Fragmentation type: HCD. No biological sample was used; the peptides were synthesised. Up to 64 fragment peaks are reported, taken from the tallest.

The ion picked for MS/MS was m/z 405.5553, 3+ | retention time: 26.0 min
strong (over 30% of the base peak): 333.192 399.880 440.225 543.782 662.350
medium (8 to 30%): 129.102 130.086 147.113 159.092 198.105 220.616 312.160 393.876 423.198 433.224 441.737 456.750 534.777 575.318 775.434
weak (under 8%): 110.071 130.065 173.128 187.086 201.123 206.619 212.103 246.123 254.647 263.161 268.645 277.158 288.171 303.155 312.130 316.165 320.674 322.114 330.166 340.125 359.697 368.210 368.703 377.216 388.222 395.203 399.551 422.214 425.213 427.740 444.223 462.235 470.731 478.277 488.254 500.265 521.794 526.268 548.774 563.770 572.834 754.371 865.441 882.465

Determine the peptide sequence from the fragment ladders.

With a charge of 3+, the precursor at m/z 405.5553 amounts to 1213.644 Da as a neutral molecule.

y ions in order from the C-terminus, measured from water plus a proton (19.018):
y1 147.113: +128.095 = K
y2 333.192: +186.079 = W
y3 462.235: +129.043 = E
y4 575.318: +113.083 = L/I
y5 662.350: +87.032 = S
y6 775.434: +113.084 = L/I
End of the y ladder to MH+: 439.22 = an unresolved gap

From a start of one proton (1.007), the b ions read from the N-terminal end:
b 440.225: +439.218 = an unresolved gap
b 882.465: +442.240 = an unresolved gap
What is left from the last b ion to MH+ less water: 314.18 = possibly K + W (order not shown)

Sequence with mass gaps: <439.218>LSLEWK. L is written for L/I.

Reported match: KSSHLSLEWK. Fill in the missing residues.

439.218: KSSH, 439.218 by calculation
Total: 1213.646 Da calculated, 1213.644 Da from the precursor.

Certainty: 99%
Fragment assignments:
399.88  precursor-NH3^3+
543.78  y9^2+
662.35  y5
333.19  y2
440.23  b4
129.10  y1-H2O
159.09  Imm-W
423.20  b4-NH3
575.32  y4
456.75  y7^2+
147.11  y1
775.43  y6
534.78  b9^2+
312.16  b6-NH3^2+
130.09  y1-NH3
441.74  b8^2+
433.22  b8-NH3^2+
220.62  b4^2+
268.65  b5-NH3^2+
212.10  b4-NH3^2+
462.24  y3
500.27  y8^2+
320.67  b6^2+
201.12  int. LS
399.55  precursor-H2O^3+
312.13  int. SSH
444.22  y3-H2O
865.44  b8-NH3
882.47  b8
330.17  int. SLE
277.16  b5^2+
110.07  Imm-H
425.21  int. SSHL
316.17  y2-NH3
173.13  int. LS-CO
377.22  b7^2+
388.22  y6^2+
368.21  b7-H2O^2+
368.70  b7-NH3^2+
422.21  b4-H2O
526.27  b9-NH3^2+